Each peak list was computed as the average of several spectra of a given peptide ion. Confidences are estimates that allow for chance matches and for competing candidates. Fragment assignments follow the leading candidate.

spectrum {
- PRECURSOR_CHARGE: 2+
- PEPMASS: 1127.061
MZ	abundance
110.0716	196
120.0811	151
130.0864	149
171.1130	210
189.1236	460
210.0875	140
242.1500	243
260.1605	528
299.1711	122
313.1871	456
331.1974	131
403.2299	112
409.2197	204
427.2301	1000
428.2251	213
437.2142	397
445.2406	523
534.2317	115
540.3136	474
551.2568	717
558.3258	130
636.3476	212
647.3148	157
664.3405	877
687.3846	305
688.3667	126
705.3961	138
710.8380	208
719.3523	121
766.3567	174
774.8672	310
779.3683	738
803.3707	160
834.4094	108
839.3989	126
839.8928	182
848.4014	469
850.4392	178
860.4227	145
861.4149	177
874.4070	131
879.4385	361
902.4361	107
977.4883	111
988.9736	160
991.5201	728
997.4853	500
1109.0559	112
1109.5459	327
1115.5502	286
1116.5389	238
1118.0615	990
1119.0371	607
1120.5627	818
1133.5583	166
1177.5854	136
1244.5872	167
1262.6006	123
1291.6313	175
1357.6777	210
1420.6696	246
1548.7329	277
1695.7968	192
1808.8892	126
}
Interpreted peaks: {"189.1236": "y1 +K[Acetyl]", "260.1605": "y2 +A", "331.1974": "y3 +A", "445.2406": "y4 +N", "558.3258": "y5 +I", "705.3961": "y6 +F", "1133.5583": "y10", "1262.6006": "y11 +E", "977.4883": "y17(2+)", "171.1130": "b2 +LG", "437.2142": "b4 +EH", "551.2568": "b5 +N", "664.3405": "b6 +I", "779.3683": "b7 +D", "991.5201": "b9 +VL", "1120.5627": "b10 +E", "1177.5854": "b11 +G", "1291.6313": "b12 +N", "1420.6696": "b13 +E", "710.8380": "b13(2+)", "1548.7329": "b14 +Q", "774.8672": "b14(2+)", "1695.7968": "b15 +F", "848.4014": "b15(2+)", "1808.8892": "b16 +I", "997.4853": "b18(2+) +NA", "242.1500": "y2-18", "313.1871": "y3-18", "427.2301": "y4-18", "1115.5502": "y10-18", "1116.5389": "y10-17", "1244.5872": "y11-18", "1357.6777": "y12-18", "534.2317": "b5-17", "647.3148": "b6-17", "860.4227": "b8-18", "861.4149": "b8-17", "766.3567": "b14-17(2+)", "839.3989": "b15-18(2+)", "839.8928": "b15-17(2+)", "988.9736": "b18-17(2+)", "409.2197": "a4", "636.3476": "a6", "1118.0615": "parent-18(2+)", "299.1711": "internal INA", "110.0716": "immonium H", "120.0811": "immonium F"}
Putative peptide: LGEHNIDVLEGNEQFINAAK[Acetyl]
Reliability: 99%
PTMs: acetylation on K20; Molecular formula: C98H153N27O34; Calculated monoisotopic mass: 2252.1073 Da; Share of listed intensity explained: 80%; Bond coverage: 17 of 19; Order taken from the database: L1-G2, V8-L9

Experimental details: The sample originates from Escherichia coli. Fragmentation = HCD.